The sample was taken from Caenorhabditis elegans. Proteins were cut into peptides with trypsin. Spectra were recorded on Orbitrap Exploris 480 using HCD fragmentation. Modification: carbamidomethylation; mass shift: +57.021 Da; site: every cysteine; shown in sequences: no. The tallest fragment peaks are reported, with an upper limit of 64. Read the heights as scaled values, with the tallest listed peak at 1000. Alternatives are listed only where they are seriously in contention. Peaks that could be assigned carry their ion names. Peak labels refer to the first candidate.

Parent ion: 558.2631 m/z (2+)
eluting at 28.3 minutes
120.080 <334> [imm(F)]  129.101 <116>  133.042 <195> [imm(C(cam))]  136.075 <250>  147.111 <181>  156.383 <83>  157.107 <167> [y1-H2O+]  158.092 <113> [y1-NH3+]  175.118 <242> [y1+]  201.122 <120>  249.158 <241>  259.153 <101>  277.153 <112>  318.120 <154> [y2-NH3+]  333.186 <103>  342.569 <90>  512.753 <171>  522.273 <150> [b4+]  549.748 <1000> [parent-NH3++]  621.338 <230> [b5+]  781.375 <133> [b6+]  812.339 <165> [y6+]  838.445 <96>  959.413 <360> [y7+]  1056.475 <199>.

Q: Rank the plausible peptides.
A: {"RFAFVCCR": 0.99}

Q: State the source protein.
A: Small ribosomal subunit protein uS13 (rps-18, O18240), residues 39 to 46.